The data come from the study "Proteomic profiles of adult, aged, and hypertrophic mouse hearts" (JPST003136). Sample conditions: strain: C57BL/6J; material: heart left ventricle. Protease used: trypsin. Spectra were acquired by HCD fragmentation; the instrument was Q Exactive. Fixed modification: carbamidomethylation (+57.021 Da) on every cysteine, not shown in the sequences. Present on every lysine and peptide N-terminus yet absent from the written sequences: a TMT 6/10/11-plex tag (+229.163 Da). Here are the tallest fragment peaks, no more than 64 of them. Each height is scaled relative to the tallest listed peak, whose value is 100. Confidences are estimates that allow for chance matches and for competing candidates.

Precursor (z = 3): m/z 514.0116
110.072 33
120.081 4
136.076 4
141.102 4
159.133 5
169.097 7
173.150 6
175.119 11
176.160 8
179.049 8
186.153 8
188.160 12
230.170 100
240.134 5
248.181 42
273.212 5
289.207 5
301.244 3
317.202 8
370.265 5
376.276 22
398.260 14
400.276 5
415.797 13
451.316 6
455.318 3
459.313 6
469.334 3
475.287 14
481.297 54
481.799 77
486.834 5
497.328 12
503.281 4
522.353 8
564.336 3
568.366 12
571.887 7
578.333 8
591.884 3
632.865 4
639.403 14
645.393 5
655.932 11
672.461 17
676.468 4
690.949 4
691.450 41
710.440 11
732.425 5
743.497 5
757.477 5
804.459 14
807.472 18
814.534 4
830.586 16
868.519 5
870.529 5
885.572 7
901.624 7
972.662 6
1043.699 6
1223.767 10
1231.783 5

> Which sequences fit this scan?
PAVAAAPKK - very strong

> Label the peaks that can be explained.
* 230.17 = intact tag
* 376.28 = y1
* 830.59 = y3
* 398.26 = b2
* 639.40 = b5
* 415.80 = y3^2
* 497.33 = b3
* 568.37 = b4
* 710.44 = b6
* 522.35 = y6^2
* 901.62 = y4
* 571.89 = y7^2
* 451.32 = y4^2
* 972.66 = y5
* 1043.70 = y6
* 240.13 = internal AAP
* 370.27 = a2
* 486.83 = y5^2
* 469.33 = a3

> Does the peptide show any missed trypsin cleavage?
Yes, 1: after K8.